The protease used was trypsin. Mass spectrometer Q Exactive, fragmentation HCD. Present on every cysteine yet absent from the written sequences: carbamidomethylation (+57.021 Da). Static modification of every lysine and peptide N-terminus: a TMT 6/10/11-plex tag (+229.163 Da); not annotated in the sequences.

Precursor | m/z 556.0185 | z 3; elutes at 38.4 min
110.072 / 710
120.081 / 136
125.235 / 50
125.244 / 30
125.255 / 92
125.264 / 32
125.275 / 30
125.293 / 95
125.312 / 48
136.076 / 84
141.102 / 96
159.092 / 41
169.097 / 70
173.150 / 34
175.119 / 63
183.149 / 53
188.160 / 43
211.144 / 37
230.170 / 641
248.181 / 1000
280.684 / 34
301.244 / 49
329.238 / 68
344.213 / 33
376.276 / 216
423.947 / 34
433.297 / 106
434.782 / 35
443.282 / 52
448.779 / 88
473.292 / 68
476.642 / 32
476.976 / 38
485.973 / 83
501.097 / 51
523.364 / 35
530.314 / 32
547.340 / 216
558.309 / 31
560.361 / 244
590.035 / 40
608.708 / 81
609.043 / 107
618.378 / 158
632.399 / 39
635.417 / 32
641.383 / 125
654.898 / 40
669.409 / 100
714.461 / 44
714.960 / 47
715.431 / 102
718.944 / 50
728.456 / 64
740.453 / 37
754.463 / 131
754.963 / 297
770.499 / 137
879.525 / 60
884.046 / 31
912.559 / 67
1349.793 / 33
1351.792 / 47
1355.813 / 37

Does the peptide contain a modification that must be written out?
None to report.

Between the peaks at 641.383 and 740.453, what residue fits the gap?
The two peaks differ by 99.070; this matches valine (V), residue mass 99.068.

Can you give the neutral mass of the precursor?
In daltons, 1665.034, from (m/z − 1.00728) × 3.

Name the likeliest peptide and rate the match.
VSGPAVRPLPSK (confidence 99%)

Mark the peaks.
230.17 -> tag ion, 560.36 -> y_3, 376.28 -> y_1, 770.50 -> y_5, 641.38 -> b_5, 669.41 -> y_11^2, 448.78 -> b_7^2, 473.29 -> b_3, 329.24 -> b_1, 879.53 -> b_7-17, 301.24 -> a_1, 740.45 -> b_6, 280.68 -> y_3^2

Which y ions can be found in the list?
y1, y3, y5 and y11.